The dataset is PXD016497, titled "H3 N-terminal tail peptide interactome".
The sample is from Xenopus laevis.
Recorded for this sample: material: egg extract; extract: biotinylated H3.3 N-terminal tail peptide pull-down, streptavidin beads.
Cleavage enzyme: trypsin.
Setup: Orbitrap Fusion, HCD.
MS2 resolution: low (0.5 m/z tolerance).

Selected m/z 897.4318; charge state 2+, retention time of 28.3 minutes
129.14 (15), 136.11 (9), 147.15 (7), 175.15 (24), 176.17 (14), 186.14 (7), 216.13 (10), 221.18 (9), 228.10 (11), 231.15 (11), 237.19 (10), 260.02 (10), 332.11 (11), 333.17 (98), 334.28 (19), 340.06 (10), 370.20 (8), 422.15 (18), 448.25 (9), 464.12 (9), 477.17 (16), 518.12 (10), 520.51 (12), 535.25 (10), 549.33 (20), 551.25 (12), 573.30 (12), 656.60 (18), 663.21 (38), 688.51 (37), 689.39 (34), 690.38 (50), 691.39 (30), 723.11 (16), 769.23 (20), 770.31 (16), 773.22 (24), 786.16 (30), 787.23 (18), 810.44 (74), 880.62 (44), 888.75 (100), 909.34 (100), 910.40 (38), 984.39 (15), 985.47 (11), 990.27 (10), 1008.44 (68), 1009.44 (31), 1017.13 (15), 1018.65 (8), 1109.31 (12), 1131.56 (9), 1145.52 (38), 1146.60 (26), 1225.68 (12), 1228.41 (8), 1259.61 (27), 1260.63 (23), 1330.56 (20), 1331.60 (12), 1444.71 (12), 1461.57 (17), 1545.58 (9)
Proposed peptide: FTTNANHVVFNTDGTR (very high, 99%)
Modified residues: none
Formula: C77H116N24O26
Theoretical neutral mass: 1792.8493 Da
Mass error: -0.1 ppm
Explained intensity: 66%
Measured neutral mass: 1792.849 Da
Stretches of unproven order: F1-T2, G14-T15
Peak annotations: y8 909.34, precursor-H2O 2+ 888.75, y3 333.17, y7 810.44, y9 1008.44, y8 13C 910.40, y10 1145.52, y6 663.21, y9 13C 1009.44, b7 786.16, y11 1259.61, y10 13C 1146.60, y1 175.15, y11 13C 1260.63, y5 549.33, y12 1330.56, b7-NH3 769.23, b7 13C 787.23, b13 1461.57, y13 2+ 723.11, b9 984.39, y13 1444.71, y10 2+ 573.30, y12 13C 1331.60, b9 13C 985.47, b3-H2O 332.11, b2-H2O 231.15, b5-NH3 518.12, b5 535.25, a2 221.18, b10 1131.56, y14 1545.58, y4 448.25, b4 464.12, b11-NH3 1228.41